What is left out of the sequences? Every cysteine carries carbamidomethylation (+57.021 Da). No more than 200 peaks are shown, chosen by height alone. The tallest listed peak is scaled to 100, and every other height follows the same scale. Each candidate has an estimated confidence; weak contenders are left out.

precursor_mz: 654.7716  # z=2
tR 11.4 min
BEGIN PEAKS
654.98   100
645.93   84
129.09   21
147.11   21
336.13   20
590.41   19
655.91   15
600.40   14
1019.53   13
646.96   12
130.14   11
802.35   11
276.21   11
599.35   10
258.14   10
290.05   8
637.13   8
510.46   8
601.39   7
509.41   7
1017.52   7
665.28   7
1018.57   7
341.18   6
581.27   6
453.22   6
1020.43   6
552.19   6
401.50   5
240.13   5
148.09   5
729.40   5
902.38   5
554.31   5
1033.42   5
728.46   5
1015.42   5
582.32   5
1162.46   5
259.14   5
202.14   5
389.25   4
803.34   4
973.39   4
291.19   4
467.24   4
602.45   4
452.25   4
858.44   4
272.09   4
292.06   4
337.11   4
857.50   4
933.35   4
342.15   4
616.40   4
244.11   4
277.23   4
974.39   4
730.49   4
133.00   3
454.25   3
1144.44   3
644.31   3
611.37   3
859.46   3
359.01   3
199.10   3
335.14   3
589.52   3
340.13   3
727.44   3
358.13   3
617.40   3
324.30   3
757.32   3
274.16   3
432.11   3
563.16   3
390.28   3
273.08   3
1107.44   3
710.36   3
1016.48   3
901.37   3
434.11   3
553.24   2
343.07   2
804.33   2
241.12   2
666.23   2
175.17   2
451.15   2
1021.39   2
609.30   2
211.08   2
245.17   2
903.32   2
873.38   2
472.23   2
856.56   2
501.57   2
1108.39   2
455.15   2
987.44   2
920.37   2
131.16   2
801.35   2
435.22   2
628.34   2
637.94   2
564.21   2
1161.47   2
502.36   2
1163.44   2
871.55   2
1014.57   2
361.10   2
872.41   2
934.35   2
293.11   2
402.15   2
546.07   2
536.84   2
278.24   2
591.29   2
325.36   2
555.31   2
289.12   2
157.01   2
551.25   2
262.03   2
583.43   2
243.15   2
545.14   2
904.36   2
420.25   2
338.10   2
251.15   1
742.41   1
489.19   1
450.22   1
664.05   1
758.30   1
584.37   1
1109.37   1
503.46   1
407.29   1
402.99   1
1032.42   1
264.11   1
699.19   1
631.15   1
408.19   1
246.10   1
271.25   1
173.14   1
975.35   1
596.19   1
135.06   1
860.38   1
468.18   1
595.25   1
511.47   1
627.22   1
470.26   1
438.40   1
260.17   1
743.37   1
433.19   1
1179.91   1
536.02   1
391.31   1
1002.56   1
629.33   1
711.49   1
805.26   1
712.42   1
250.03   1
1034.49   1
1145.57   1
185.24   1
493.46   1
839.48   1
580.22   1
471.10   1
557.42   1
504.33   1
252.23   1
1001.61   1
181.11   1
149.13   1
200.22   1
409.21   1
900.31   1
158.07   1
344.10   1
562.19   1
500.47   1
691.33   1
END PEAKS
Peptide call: SNSSMHITDCR[+0.9840] (0.25)
Precursor neutral mass: 1307.529 Da
Fragment assignments: 202.14: b2+, 272.09: b3-NH3+, 336.13: y2+, 358.13: b4-H2O+, 451.15: y3+, 552.19: y4+, 553.24: y4+ iso1, 644.31: b6+, 645.93: parent-H2O++, 665.28: y5+, 666.23: y5+ iso1, 757.32: b7+, 758.30: b7+ iso1, 802.35: y6+, 803.34: y6+ iso1, 858.44: b8+, 933.35: y7+, 934.35: y7+ iso1, 973.39: b9+, 1107.44: y9+, 1108.39: y9+ iso1

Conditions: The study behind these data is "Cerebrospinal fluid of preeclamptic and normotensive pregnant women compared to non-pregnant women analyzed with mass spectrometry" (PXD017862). Species sampled: Homo sapiens. Sample details: material: cerebrospinal fluid; clinical group: non-pregnant. Digestion was done with trypsin. MS2 spectra: HCD, acquired on Orbitrap Fusion Lumos. Fragment tolerance: 0.5 m/z.